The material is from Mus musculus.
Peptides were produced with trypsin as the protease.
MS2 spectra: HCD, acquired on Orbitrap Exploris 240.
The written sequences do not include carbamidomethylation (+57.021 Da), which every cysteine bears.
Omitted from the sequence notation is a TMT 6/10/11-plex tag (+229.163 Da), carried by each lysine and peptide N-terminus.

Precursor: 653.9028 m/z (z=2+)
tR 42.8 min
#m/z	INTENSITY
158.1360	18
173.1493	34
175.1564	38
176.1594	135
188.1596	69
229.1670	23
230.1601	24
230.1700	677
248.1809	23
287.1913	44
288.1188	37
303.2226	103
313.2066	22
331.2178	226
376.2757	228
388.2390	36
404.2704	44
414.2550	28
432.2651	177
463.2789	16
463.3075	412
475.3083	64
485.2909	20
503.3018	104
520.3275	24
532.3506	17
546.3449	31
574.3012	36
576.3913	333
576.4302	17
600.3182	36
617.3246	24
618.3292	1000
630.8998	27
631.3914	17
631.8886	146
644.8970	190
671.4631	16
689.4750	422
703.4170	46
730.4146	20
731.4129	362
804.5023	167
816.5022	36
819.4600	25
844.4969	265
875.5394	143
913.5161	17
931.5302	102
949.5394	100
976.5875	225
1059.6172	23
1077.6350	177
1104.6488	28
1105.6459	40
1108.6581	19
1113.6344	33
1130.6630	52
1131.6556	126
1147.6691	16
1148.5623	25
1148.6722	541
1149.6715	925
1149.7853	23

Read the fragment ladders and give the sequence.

With m/z 653.9028 and charge 2+, the precursor has a neutral mass of 1305.791 Da.

Take water plus a proton (19.018) as the start and read the y series from the C-terminus:
y1 376.2757: +357.2579 = K(+229.16)
y2 463.3075: +87.0318 = S
y3 576.3913: +113.0838 = L/I
y4 689.4750: +113.0837 = L/I
y5 804.5023: +115.0273 = D
y6 875.5394: +71.0371 = A
y7 976.5875: +101.0481 = T
Gap from the last y ion to MH+: 330.21 = T with the terminal +229.16

b series | from N-terminus | start H+ (1.007):
b1 331.2178: +330.2105 = T with the terminal +229.16
b2 432.2651: +101.0473 = T
b3 503.3018: +71.0367 = A
b4 618.3292: +115.0274 = D
b5 731.4129: +113.0837 = L/I
b6 844.4969: +113.0840 = L/I
b7 931.5302: +87.0333 = S
Spacing between the final b ion and MH+ minus water: 357.26 = K(+229.16)

Match = TTADILSK, mass (calc.) = 1305.791 Da. These steps cannot tell L from I.

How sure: 99%
Peak labels: 376.2757 y1 +K | 463.3075 y2 +S | 576.3913 y3 +L | 689.4750 y4 +I | 804.5023 y5 +D | 875.5394 y6 +A | 976.5875 y7 +T | 331.2178 b1 +T | 432.2651 b2 +T | 503.3018 b3 +A | 618.3292 b4 +D | 731.4129 b5 +I | 844.4969 b6 +L | 931.5302 b7 +S | 671.4631 y4-H2O | 414.2550 b2-H2O | 485.2909 b3-H2O | 600.3182 b4-H2O | 913.5161 b7-H2O | 303.2226 a1 | 404.2704 a2 | 475.3083 a3 | 703.4170 a5 | 816.5022 a6 | 644.8970 parent-H2O^2+ | 288.1188 internal TAD | 230.1700 whole tag